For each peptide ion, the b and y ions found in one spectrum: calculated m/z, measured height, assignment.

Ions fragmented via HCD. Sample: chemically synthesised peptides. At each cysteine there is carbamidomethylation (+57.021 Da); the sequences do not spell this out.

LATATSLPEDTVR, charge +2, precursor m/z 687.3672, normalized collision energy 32
175.119  4 y1
185.128  14 b2
286.176  10 b3
357.213  2 b4
358.682  4 y6²⁺
375.235  10 y3
415.224  1 y7²⁺
458.261  1 b5
490.262  6 y4
509.264  5 y9²⁺
545.293  1 b6
619.305  2 y5
716.357  100 y6
829.441  18 y7
916.473  37 y8
999.499  2 b10
1017.521  40 y9
1088.558  16 y10
1189.606  11 y11
1260.643  3 y12

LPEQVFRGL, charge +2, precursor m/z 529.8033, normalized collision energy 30
211.144  6 b2
340.187  3 b3
345.224  3 y3
435.745  2 b7²⁺
464.256  4 b8²⁺
468.245  2 b4
473.261  100 y8²⁺
492.293  11 y4
567.314  1 b5
591.361  11 y5
719.420  17 y6
848.462  20 y7
945.515  10 y8

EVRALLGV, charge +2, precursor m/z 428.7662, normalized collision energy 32
118.086  69 y1
175.108  100 y2
288.192  5 y3
385.219  16 b3
456.257  18 b4
569.341  94 b5
628.414  17 y6
682.425  79 b6
739.446  75 b7

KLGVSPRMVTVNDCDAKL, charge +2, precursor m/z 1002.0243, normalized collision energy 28
242.186  3 b2
260.197  27 y2
331.234  20 y3
398.276  4 b4
485.308  6 b5
606.292  17 y5
699.382  8 b13²⁺
721.319  5 y6
779.397  3 b14²⁺
803.390  4 y14²⁺
835.361  9 y7
836.911  51 b15²⁺
872.429  44 b16²⁺
881.435  13 y16²⁺
936.477  100 b17²⁺
937.977  10 y17²⁺
968.571  9 b9
1035.478  4 y9
1069.619  3 b10
1168.687  8 b11
1282.730  5 b12
1397.757  12 b13

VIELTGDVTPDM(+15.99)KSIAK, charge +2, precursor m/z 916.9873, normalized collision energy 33
147.113  11 y1
213.160  78 b2
218.150  14 y2
331.234  2 y3
342.202  100 b3
418.266  14 y4
453.242  4 y8²⁺
455.286  18 b4
546.361  8 y5
556.334  9 b5
613.356  2 b6
639.324  6 y12²⁺
689.848  12 y13²⁺
693.396  19 y6
728.383  13 b7
746.390  16 y14²⁺
808.423  2 y7
810.911  15 y15²⁺
827.451  3 b8
867.453  5 y16²⁺
905.476  67 y8
928.499  5 b9
1006.524  42 y9
1105.592  19 y10
1220.619  12 y11
1277.641  41 y12
1378.688  30 y13
1491.772  8 y14